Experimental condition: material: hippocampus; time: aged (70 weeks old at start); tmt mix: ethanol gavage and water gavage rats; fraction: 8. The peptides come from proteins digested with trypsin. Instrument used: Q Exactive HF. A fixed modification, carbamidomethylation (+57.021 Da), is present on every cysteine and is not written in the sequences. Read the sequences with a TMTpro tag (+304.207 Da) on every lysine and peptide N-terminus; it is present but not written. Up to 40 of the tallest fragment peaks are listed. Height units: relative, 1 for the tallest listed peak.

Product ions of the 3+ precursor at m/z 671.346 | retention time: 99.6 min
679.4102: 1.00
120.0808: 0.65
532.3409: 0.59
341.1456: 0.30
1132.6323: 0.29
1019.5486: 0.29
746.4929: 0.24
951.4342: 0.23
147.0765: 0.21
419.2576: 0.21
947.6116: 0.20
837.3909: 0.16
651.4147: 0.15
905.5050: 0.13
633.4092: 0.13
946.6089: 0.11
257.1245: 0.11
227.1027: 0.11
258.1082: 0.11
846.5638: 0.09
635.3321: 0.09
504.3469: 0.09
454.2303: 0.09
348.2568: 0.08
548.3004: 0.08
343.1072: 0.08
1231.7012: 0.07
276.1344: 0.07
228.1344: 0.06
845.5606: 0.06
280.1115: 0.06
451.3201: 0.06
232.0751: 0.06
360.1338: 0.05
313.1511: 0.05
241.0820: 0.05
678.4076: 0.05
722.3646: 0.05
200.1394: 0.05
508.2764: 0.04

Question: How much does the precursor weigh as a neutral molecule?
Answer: First m/z − 1.00728, then × 3: 2011.016 Da.

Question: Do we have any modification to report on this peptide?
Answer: No reportable modification.

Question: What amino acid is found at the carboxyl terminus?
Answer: Q, glutamine.

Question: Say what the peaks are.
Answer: 147.0765 [y1], 419.2576 [b1], 532.3409 [b2], 679.4102 [b3], 905.5050 [b5], 1019.5486 [b6], 1132.6323 [b7], 1231.7012 [b8], 257.1245 [y2-H2O], 258.1082 [y2-NH3], 504.3469 [a2], 651.4147 [a3], 200.1394 [int. NL-CO], 227.1027 [int. PE], 228.1344 [int. NL], 232.0751 [int. AC], 276.1344 [int. FQ], 341.1456 [int. PEN], 360.1338 [int. QAC], 454.2303 [int. PENL], 120.0808 [F immonium]

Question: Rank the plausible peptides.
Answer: NLFPENLVQACFQQ, probability 99%

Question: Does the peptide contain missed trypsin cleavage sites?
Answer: None were missed.

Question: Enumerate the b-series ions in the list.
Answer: b1, b2, b3, b5, b6, b7 and b8.

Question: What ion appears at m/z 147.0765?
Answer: Peak m/z 147.0765 -> y1: the last residue (Q), charge 1+.

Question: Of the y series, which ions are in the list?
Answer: y1.